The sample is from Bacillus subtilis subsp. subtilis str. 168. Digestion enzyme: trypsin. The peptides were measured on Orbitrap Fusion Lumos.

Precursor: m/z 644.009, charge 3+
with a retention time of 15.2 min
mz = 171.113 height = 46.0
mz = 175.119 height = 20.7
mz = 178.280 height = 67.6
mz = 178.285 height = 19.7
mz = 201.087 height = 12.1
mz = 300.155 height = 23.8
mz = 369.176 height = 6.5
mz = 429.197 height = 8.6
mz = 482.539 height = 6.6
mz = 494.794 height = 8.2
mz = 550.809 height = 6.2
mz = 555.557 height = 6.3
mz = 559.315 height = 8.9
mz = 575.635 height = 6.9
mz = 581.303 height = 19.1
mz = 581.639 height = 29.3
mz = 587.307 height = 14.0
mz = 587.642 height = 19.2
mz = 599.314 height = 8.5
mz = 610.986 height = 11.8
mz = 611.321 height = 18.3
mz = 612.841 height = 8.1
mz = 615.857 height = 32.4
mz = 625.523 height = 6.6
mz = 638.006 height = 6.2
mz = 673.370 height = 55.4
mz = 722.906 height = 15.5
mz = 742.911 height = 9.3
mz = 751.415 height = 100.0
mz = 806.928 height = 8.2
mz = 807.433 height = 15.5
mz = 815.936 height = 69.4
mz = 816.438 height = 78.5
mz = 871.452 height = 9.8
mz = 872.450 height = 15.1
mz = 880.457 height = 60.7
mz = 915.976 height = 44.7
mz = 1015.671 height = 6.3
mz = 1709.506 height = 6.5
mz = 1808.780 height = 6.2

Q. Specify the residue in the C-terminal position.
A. R (arginine).

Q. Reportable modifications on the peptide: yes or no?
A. Modifications to report: none.

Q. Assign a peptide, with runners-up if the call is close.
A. VAEEGVDLEYGARPLRR
Estimated probability: 99%

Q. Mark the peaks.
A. [(751.415, "y_13^2"), (816.438, "y_14^2+i"), (815.936, "y_14^2"), (880.457, "y_15^2"), (673.370, "y_11^2"), (171.113, "b_2"), (915.976, "y_16^2"), (615.857, "y_10^2"), (300.155, "b_3"), (175.119, "y_1"), (587.642, "y_15^3+i"), (611.321, "y_16^3+i"), (807.433, "y_14-18^2+i"), (722.906, "y_12^2"), (587.307, "y_15^3"), (201.087, "internal AE"), (610.986, "y_16^3"), (871.452, "y_15-18^2"), (559.315, "y_9^2"), (429.197, "b_4"), (806.928, "y_14-18^2"), (494.794, "y_8^2"), (638.006, "precursor-18^3")]